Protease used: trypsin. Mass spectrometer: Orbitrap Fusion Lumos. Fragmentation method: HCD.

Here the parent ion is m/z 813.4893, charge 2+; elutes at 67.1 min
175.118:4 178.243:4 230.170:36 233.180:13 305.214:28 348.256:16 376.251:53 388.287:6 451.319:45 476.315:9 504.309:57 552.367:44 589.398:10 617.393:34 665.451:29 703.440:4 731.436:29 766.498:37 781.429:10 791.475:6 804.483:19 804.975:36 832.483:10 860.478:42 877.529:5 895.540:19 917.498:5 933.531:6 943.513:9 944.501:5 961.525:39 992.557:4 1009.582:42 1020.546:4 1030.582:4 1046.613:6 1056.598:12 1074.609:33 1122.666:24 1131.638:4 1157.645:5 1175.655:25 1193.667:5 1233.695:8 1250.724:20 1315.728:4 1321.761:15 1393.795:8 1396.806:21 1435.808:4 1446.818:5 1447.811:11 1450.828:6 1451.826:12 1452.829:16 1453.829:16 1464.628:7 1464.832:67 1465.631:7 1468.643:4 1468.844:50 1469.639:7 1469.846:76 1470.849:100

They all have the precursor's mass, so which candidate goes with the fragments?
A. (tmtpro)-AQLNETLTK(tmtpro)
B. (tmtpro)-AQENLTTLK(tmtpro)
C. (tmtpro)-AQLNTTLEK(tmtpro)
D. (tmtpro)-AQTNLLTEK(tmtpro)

A, (tmtpro)-AQLNETLTK(tmtpro). Number of matched b and y ions: 16 for A, 10 for B, 13 for C and 8 for D.

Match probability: 99%
Peak assignments: 451.319: y(1)+ | 552.367: y(2)+ | 665.451: y(3)+ | 766.498: y(4)+ | 895.540: y(5)+ | 1009.582: y(6)+ | 1122.666: y(7)+ | 1250.724: y(8)+ | 376.251: b(1)+ | 504.309: b(2)+ | 617.393: b(3)+ | 731.436: b(4)+ | 860.478: b(5)+ | 961.525: b(6)+ | 1074.609: b(7)+ | 1175.655: b(8)+ | 877.529: y(5)-H2O+ | 992.557: y(6)-NH3+ | 1233.695: y(8)-NH3+ | 943.513: b(6)-H2O+ | 944.501: b(6)-NH3+ | 1056.598: b(7)-H2O+ | 1157.645: b(8)-H2O+ | 348.256: a(1)+ | 476.315: a(2)+ | 589.398: a(3)+ | 703.440: a(4)+ | 832.483: a(5)+ | 933.531: a(6)+ | 1046.613: a(7)+ | 804.483: p-H2O++ | 804.975: p-NH3++ | 305.214: intact tag